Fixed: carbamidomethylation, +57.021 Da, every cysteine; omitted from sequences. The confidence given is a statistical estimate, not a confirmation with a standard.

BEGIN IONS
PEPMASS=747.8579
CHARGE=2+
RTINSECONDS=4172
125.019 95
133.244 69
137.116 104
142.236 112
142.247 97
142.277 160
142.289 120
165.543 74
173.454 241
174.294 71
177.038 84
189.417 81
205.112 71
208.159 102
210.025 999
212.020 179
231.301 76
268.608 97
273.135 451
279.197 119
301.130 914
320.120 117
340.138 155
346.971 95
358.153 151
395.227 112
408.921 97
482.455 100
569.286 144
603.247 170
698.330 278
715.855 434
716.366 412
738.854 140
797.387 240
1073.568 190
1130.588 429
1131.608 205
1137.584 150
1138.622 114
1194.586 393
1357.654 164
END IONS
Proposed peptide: HYGPGWVSM[+15.9949]ANAGK[+4.0251]
Conf.: 0.80
Precursor neutral mass: 1493.701 Da
Interpreted peaks: 208.159: y2+, 273.135: a2+, 279.197: y3+, 301.130: b2+, 340.138: b3-H2O+, 358.153: b3+, 569.286: y11++, 715.855: parent-CH4SO++, 738.854: parent-H2O++, 797.387: b7+, 1073.568: y11-CH4SO+, 1130.588: y12-CH4SO+, 1137.584: y11+, 1194.586: y12+, 1357.654: y13+

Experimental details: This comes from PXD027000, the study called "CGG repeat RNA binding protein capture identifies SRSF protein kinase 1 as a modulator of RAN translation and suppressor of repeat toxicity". Sample organism: Homo sapiens. Experimental condition: strain: HEK293T; material: cells; extract: FLAG pull-down of PP7-tagged RNA. The protease here was trypsin. Which instrument and fragmentation? Orbitrap Fusion and HCD.